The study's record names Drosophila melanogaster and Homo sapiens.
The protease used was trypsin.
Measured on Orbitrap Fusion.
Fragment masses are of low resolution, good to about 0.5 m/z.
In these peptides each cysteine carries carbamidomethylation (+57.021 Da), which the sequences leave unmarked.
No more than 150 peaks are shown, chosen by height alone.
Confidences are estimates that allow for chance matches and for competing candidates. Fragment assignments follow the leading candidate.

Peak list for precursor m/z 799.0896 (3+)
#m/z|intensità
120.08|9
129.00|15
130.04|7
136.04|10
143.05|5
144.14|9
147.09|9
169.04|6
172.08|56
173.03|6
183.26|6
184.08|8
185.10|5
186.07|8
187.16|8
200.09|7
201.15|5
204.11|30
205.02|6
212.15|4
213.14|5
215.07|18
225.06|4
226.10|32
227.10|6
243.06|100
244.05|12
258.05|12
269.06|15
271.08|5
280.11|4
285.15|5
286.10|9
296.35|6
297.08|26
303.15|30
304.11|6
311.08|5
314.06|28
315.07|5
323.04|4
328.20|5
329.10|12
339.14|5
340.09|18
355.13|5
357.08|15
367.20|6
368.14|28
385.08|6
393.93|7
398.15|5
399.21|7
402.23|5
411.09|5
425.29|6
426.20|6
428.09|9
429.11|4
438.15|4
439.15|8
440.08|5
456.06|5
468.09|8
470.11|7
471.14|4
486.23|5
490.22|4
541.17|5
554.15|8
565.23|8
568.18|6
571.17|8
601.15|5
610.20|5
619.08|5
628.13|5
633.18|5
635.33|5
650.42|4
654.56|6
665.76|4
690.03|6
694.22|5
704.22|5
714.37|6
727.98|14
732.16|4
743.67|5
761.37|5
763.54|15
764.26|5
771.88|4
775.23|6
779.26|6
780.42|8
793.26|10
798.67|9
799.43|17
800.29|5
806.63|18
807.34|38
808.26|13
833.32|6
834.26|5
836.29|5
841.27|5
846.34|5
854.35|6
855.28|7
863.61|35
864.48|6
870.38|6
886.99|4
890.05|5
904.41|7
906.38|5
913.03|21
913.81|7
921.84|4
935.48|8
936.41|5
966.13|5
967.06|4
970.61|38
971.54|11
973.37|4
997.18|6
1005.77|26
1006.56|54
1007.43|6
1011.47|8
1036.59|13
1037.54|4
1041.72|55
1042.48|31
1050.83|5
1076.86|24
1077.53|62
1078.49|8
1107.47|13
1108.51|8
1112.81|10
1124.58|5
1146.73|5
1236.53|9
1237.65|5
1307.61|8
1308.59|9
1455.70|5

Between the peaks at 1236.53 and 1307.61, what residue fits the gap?
They sit 71.08 apart, and that matches alanine (A) (residue mass 71.04).

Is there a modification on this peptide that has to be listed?
No, none.

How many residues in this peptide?
Length: 24 residues.

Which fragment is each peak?
* 120.08 = immonium F
* 136.04 = immonium Y
* 147.09 = y1
* 172.08 = b2
* 186.07 = y2-H2O
* 187.16 = y2-NH3
* 204.11 = y2
* 215.07 = a3
* 225.06 = b3-H2O
* 243.06 = b3
* 285.15 = y3-H2O
* 297.08 = b4-NH3
* 303.15 = y3
* 314.06 = b4
* 368.14 = b5-NH3
* 385.08 = b5
* 402.23 = y4
* 438.15 = b6-H2O
* 439.15 = b6-NH3
* 554.15 = b7-NH3
* 565.23 = y5
* 571.17 = b7
* 727.98 = y13++
* 763.54 = y14++
* 793.26 = p-H2O+++
* 807.34 = y7
* 808.26 = y7 iso1
* 863.61 = y16++
* 870.38 = b10
* 913.03 = y17++
* 935.48 = y8
* 936.41 = y8 iso1
* 970.61 = y18++
* 1036.59 = y9
* 1037.54 = y9 iso1
* 1041.72 = y20++
* 1077.53 = y21++
* 1107.47 = y10
* 1108.51 = y10 iso1
* 1112.81 = y22++
* 1236.53 = y11
* 1237.65 = y11 iso1
* 1307.61 = y12

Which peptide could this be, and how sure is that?
NGAAAADVLSAFAEATKLEYVVGK 0.99

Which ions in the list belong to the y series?
y1, y2, y3, y4, y5, y7, y8, y9, y10, y11, y12, y13, y14, y16, y17, y18, y20, y21 and y22.

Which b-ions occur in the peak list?
b2, b3, b4, b5, b7 and b10.